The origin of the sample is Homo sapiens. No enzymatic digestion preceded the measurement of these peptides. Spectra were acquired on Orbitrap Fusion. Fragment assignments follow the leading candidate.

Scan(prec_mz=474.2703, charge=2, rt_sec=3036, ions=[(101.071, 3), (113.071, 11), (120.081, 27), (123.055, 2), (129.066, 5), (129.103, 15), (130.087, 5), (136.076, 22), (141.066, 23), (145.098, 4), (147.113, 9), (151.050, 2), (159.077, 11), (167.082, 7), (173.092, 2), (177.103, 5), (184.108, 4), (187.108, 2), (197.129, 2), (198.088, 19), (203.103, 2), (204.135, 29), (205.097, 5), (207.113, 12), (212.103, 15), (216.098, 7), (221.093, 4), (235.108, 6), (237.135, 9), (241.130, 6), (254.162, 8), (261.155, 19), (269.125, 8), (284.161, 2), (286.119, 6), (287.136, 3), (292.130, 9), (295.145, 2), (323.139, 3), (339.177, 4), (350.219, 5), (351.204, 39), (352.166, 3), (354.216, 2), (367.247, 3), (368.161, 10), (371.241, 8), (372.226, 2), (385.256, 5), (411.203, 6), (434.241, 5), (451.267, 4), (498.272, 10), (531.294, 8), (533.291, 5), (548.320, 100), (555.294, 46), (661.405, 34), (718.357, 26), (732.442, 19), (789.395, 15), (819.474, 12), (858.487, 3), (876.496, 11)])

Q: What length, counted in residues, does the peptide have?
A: Number of residues: 9.

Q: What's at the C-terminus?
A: Y (tyrosine).

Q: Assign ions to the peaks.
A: {"451.267": "y3", "548.320": "y4", "661.405": "y5", "732.442": "y6", "819.474": "y7", "876.496": "y8", "129.066": "b2", "216.098": "b3", "287.136": "b4", "434.241": "y3-NH3", "531.294": "y4-NH3", "858.487": "y8-H2O", "198.088": "b3-H2O", "269.125": "b4-H2O", "101.071": "a2", "367.247": "internal-LPR", "136.076": "imm Y"}

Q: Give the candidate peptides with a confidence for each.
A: AGSALPRLY
ID confidence: near certain

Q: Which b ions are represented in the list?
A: b2, b3 and b4.

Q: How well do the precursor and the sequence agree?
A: That is an error of +2.6 ppm, since the calculated m/z is 474.2691.